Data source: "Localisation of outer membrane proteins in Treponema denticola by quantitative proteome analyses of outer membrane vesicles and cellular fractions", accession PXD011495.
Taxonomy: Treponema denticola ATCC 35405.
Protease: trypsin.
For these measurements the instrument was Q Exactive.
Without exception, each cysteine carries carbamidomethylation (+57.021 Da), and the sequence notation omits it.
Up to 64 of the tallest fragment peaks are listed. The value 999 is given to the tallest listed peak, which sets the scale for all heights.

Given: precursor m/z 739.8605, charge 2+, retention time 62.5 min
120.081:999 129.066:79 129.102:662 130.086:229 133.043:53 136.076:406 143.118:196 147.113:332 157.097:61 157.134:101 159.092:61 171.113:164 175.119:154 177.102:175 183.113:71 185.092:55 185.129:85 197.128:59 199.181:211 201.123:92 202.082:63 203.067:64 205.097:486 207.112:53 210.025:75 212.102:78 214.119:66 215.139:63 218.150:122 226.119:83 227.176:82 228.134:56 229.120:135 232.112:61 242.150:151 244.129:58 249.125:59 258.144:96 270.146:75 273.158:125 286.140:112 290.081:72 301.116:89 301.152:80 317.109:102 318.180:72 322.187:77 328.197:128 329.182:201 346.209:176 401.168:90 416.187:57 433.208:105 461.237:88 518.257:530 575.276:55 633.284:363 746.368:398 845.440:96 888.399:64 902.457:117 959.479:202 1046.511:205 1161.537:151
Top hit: FGLDSGGVLDGDQAK (near certain)
Modifications: none
Error: +1.1 ppm
Intensity explained: 72%
Backbone bonds with an ion: 13 of 14
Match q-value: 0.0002
Protein match: Phosphohexose mutase family protein (TDE_0864, Q73PD5)
Taxon: Treponema denticola
Order taken from the database: F1-G2
Peaks accounted for:
120.081 999 immonium F
129.066 79 none
129.102 662 y1-H2O
130.086 229 y1-NH3
133.043 53 none
136.076 406 none
143.118 196 int GL-CO
147.113 332 y1
157.097 61 int GV
157.134 101 none
159.092 61 none
171.113 164 int GL
175.119 154 none
177.102 175 a2
183.113 71 none
185.092 55 none
185.129 85 none
197.128 59 none
199.181 211 none
201.123 92 y2-NH3
202.082 63 int SGG
203.067 64 int DS
205.097 486 b2
207.112 53 none
210.025 75 none
212.102 78 none
214.119 66 int GGV
215.139 63 none
218.150 122 y2
226.119 83 none
227.176 82 none
228.134 56 none
229.120 135 int LD
232.112 61 none
242.150 151 none
244.129 58 none
249.125 59 none
258.144 96 none
270.146 75 none
273.158 125 none
286.140 112 int GLD
290.081 72 none
301.116 89 int GDQ
301.152 80 int SGGV
317.109 102 int DSGG
318.180 72 b3
322.187 77 none
328.197 128 y3-H2O
329.182 201 y3-NH3
346.209 176 y3
401.168 90 int LDGD
416.187 57 none
433.208 105 b4
461.237 88 y4
518.257 530 y5
575.276 55 none
633.284 363 y6
746.368 398 y7
845.440 96 y8
888.399 64 none
902.457 117 y9
959.479 202 y10
1046.511 205 y11
1161.537 151 y12